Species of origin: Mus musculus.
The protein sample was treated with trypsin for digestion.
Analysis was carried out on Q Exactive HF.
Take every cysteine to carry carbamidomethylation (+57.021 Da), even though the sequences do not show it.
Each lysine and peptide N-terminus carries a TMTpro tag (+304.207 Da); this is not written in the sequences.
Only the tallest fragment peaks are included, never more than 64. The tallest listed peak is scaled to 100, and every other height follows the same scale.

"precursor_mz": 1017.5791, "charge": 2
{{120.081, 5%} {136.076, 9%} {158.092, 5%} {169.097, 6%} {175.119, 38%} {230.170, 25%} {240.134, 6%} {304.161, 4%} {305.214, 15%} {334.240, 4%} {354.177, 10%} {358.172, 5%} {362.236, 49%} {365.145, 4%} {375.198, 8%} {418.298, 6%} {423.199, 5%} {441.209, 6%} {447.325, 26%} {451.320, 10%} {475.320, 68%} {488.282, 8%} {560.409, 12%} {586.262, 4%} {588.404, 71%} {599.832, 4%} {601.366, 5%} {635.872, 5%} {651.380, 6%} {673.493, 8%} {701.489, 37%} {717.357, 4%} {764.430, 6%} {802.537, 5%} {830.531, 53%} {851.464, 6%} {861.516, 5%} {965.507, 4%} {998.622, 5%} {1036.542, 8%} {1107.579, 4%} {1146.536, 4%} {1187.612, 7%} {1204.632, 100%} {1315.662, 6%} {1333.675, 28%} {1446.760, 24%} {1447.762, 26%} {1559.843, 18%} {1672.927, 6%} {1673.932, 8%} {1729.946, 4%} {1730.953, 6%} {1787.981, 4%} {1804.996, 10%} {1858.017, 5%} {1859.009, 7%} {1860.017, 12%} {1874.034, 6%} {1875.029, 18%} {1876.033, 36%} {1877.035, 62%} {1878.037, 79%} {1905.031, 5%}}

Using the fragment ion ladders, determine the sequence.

Precursor neutral mass is 2033.144 Da (m/z 1017.5791, charge state 2+).

The y series goes from the C-terminus, and its starting value is water plus a proton (19.018):
y1 175.119: +156.101 = R
y2 304.161: +129.042 = E
y3 375.198: +71.037 = A
y4 488.282: +113.084 = L/I
y5 601.366: +113.084 = L/I
y6 764.430: +163.064 = Y
y7 851.464: +87.034 = S
y8 965.507: +114.043 = N
y9 1036.542: +71.035 = A
y10 1107.579: +71.037 = A
y11 1204.632: +97.053 = P
y12 1333.675: +129.043 = E
y13 1446.760: +113.085 = L/I
y14 1559.843: +113.083 = L/I
y15 1672.927: +113.084 = L/I
Difference between MH+ and the last y ion: 361.22 = G with the terminal +304.21

The b series is read from the N-terminus and starts from a proton (1.007):
b1 362.236: +361.229 = G with the terminal +304.21
b2 475.320: +113.084 = L/I
b3 588.404: +113.084 = L/I
b4 701.489: +113.085 = L/I
b5 830.531: +129.042 = E
b7 998.622: +168.091 = a mass that would fit A + P

The peptide that matches is GLLIEPAANSYLLAER, with a calculated mass of 2033.148 Da. The mass differences alone cannot distinguish L from I.

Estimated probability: 99%
Ions assigned:
  1204.632 y11
  588.404 b3
  475.320 b2
  830.531 b5
  362.236 b1
  175.119 y1
  701.489 b4
  1333.675 y12
  447.325 a2
  1447.762 y13 13C
  1446.760 y13
  1559.843 y14
  305.214 tag ion
  560.409 a3
  354.177 int PAAN
  136.076 immonium Y
  673.493 a4
  488.282 y4
  1673.932 y15 13C
  1036.542 y9
  375.198 y3
  1187.612 y11-NH3
  240.134 int PAA
  851.464 y7
  764.430 y6
  1315.662 y12-H2O
  441.209 int PAANS
  1672.927 y15
  169.097 int PA
  158.092 y1-NH3
  802.537 a5
  601.366 y5
  358.172 y3-NH3
  998.622 b7
  1107.579 y10
  965.507 y8
  334.240 a1
  365.145 int NSY
  304.161 y2